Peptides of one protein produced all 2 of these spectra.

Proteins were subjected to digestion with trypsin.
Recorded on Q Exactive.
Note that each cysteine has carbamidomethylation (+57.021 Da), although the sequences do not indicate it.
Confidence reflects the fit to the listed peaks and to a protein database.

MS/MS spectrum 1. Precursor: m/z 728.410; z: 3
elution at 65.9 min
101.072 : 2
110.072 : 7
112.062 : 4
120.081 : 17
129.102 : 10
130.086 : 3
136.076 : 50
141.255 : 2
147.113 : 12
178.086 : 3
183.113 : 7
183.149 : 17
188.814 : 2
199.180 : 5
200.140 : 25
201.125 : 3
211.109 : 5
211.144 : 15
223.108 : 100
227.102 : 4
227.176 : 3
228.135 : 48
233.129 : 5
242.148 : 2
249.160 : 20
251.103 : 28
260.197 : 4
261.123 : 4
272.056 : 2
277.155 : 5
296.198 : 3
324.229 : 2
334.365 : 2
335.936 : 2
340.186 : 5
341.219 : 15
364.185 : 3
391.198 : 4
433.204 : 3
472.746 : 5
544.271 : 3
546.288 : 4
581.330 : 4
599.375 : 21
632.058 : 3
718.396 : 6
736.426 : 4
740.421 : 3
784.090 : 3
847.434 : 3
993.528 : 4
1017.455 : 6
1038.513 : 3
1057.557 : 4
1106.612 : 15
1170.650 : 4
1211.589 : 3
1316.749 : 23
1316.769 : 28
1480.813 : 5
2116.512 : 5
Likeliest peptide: SYLNIIYPILQEHPEIIK
Chance of being right: 99%
Labelled peaks:
m/z 147.113: y1+
m/z 260.197: y2+
m/z 599.375: y5+
m/z 736.426: y6+
m/z 993.528: y8+
m/z 1106.612: y9+
m/z 1316.749: y11+
m/z 740.421: y12++
m/z 251.103: b2+
m/z 364.185: b3+
m/z 129.102: y1-H2O+
m/z 130.086: y1-NH3+
m/z 223.108: a2+
m/z 183.149: internal PI-CO
m/z 199.180: internal II-CO
m/z 200.140: internal LN-CO
m/z 211.144: internal PI
m/z 227.102: internal PE
m/z 227.176: internal II
m/z 228.135: internal LN
m/z 233.129: internal YP-CO
m/z 242.148: internal LQ
m/z 249.160: internal YL-CO
m/z 261.123: internal YP
m/z 277.155: internal YL
m/z 324.229: internal PIL
m/z 340.186: internal PEI
m/z 341.219: internal LNI
m/z 391.198: internal YLN
m/z 581.330: internal PILQE
m/z 101.072: immonium Q
m/z 110.072: immonium H
m/z 136.076: immonium Y

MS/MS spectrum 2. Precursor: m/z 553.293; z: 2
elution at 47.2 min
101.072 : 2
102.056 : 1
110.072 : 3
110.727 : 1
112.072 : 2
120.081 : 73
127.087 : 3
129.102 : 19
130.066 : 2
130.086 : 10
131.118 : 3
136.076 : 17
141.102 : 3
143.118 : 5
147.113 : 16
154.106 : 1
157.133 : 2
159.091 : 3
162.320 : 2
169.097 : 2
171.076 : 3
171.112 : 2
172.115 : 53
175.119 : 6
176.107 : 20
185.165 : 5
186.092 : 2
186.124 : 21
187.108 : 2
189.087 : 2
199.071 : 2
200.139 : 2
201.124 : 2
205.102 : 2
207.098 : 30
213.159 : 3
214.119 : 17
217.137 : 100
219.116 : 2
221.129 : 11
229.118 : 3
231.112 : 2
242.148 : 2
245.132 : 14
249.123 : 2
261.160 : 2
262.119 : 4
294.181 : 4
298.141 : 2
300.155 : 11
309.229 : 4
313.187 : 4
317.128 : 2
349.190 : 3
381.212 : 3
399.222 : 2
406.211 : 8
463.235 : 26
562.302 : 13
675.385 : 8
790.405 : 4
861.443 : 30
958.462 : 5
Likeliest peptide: MIADIVGGMAK
Chance of being right: 99%
Labelled peaks:
m/z 147.113: y1+
m/z 349.190: y3+
m/z 406.211: y4+
m/z 463.235: y5+
m/z 562.302: y6+
m/z 675.385: y7+
m/z 790.405: y8+
m/z 861.443: y9+
m/z 245.132: b2+
m/z 129.102: y1-H2O+
m/z 130.086: y1-NH3+
m/z 200.139: y2-H2O+
m/z 201.124: y2-NH3+
m/z 217.137: a2+
m/z 214.119: internal VGG
m/z 300.155: internal IAD
m/z 317.128: internal GGMA
m/z 399.222: internal ADIV

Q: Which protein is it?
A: Phosphoribosylformylglycinamidine cyclo-ligase (purM, S5ZPE2, Treponema pedis).

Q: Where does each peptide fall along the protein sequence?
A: MIADIVGGMAK (122-132), SYLNIIYPILQEHPEIIK (231-248).

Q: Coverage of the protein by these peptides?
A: Sequence coverage is 8% (29 of 350 residues).